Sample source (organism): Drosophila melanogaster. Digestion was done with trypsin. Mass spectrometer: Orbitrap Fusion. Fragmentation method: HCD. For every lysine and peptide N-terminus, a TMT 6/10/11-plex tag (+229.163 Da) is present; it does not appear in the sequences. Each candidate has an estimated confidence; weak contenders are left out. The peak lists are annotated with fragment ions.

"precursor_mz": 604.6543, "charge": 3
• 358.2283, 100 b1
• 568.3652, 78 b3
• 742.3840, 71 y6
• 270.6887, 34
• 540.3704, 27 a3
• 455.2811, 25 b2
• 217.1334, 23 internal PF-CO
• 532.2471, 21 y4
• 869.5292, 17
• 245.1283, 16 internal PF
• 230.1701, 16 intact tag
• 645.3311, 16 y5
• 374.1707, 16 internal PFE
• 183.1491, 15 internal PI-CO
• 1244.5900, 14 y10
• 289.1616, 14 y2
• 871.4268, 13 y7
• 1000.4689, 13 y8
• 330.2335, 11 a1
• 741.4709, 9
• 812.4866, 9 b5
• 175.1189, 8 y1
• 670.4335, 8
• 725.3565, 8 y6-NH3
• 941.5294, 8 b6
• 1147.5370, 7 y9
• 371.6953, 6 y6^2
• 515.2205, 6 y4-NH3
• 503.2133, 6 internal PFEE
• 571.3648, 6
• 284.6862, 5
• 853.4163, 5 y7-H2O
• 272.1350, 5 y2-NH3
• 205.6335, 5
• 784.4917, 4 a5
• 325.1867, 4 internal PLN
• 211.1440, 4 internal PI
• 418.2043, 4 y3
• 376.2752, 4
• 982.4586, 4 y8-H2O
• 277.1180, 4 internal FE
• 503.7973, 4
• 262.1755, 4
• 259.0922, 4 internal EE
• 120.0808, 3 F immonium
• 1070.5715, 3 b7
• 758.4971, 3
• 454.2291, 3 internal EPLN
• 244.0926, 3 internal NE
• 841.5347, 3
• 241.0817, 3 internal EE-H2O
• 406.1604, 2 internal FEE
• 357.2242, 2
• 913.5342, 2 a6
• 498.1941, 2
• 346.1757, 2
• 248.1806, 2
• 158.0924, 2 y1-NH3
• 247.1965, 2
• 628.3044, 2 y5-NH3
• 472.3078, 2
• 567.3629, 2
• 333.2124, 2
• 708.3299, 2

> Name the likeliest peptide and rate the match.
QPIPFEEPLNENR, near certain, 99%

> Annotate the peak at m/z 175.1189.
The m/z 175.1189 peak is y1, meaning the last residue (R), charge 1+.